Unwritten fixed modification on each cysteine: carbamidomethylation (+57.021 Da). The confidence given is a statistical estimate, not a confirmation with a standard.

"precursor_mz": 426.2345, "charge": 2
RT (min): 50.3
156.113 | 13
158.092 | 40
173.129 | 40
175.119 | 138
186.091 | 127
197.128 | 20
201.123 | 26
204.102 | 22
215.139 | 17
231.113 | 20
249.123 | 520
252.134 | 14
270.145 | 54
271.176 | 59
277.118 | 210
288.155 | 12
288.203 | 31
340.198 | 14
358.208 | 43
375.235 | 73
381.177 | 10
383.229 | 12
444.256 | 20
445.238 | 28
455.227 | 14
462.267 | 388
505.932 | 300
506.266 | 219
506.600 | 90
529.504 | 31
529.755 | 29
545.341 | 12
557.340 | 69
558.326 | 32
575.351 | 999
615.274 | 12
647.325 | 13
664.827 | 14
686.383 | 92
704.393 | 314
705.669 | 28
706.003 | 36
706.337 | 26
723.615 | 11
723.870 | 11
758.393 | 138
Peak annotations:
m/z 175.119: y(1) +R
m/z 288.203: y(2) +L
m/z 375.235: y(3) +S
m/z 462.267: y(4) +S
m/z 575.351: y(5) +L
m/z 704.393: y(6) +E
m/z 277.118: b(2) +FE
m/z 158.092: y(1)-NH3
m/z 271.176: y(2)-NH3
m/z 358.208: y(3)-NH3
m/z 444.256: y(4)-H2O
m/z 445.238: y(4)-NH3
m/z 557.340: y(5)-H2O
m/z 558.326: y(5)-NH3
m/z 686.383: y(6)-H2O
m/z 249.123: a(2)
m/z 173.129: int(LS-CO)
m/z 201.123: int(LS)
m/z 270.145: int(LSS-H2O)
m/z 288.155: int(LSS)
Top hit: FELSSLR (99%)
Matched intensity: 72% | Organism: Mus musculus | Neutral mass: 850.454 Da | Order taken from the database: none

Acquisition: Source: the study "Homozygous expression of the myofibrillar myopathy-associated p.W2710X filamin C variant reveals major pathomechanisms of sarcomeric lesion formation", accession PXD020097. The sample analysed here came from Mus musculus. Recorded for this sample: material: soleus muscle fiber sarcoplasm, laser-microdissected; extract: tryptic digest. Digested with trypsin. Recorded on Q Exactive.